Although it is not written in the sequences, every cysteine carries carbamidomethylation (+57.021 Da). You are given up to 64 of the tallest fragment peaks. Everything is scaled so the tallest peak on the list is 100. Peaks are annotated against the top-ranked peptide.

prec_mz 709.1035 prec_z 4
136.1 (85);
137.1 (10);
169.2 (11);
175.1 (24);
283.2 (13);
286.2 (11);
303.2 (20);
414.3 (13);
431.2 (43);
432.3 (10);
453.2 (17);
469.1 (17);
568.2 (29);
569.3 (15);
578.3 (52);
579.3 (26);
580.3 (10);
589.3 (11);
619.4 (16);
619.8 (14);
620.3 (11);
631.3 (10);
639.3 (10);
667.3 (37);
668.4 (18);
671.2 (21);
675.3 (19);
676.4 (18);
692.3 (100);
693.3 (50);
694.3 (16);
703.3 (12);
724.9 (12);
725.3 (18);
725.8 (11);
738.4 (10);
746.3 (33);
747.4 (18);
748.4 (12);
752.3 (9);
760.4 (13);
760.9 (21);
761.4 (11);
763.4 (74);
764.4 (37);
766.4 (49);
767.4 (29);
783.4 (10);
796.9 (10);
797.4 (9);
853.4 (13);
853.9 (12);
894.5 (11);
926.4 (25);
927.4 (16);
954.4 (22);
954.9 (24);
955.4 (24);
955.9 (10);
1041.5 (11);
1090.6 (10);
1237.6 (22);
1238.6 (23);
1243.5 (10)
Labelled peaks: y5 (692.3), imm(Y) (136.1), y6 (763.4), y4 (578.3), b7 (766.4), y3 (431.2), y6 isotope (764.4), b6 (667.3), y6-NH3 (746.3), b5 (568.2), b7 isotope (767.4), y4 isotope (579.3), y7 (926.4), b18(2+) (954.9), y1 (175.1), b11 (1237.6), b14(2+) (760.9), y2 (303.2), y5-NH3 (675.3), b13(2+) (725.3), b6 isotope (668.4), y6-NH3 isotope (747.4), b4 (453.2), y7 isotope (927.4), b11(2+) (619.4), b16(2+) (853.4), b8 (894.5), y8 (1041.5), y10 (1243.5), a6 (639.3), b10 (1090.6), y3 isotope (432.3), a7 (738.4)
Matches:
  TTIHDVVKPVFPNAADSDYANFQQR [firm, 99%]
Modified residues: none
Explained intensity: 68%
Cleavages seen: 19 of 24
Observed mass: 2832.385 Da

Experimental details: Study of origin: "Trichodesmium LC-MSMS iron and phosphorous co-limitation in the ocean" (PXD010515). The origin of the sample is Trichodesmium erythraeum IMS101. Sample details: strain: IMS101. Digestion was done with trypsin. Instrument used: Orbitrap Fusion. Fragment tolerance: 0.5 m/z.